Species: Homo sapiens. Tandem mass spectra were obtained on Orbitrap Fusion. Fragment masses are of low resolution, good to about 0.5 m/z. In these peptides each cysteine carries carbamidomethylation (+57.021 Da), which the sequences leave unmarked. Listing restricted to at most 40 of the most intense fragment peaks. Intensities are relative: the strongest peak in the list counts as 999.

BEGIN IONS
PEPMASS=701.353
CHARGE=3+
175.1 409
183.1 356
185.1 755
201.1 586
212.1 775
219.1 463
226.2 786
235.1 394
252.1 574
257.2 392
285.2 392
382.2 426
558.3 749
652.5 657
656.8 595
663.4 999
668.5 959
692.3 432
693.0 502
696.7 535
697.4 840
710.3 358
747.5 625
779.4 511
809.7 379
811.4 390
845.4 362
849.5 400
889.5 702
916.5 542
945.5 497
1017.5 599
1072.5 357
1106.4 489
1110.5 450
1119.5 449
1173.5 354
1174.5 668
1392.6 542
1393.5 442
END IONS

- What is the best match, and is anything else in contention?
  VPQGVQTPFMTHQEHSIR(+10) [0.99]

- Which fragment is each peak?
  185.1  y1
382.2  b4
668.5  y17(3+)
696.7  y11(2+)
710.3  b7
747.5  y12(2+)
779.4  y6
811.4  y13(2+)
889.5  y15(2+)
916.5  y7
1017.5  y8
1392.6  y11
1393.5  y11 13C

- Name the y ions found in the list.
  y1, y6, y7, y8, y11, y12, y13, y15 and y17.

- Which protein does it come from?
  Lysine-specific demethylase 9 (RSBN1, Q5VWQ0), residues 329 to 346.

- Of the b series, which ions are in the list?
  b4 and b7.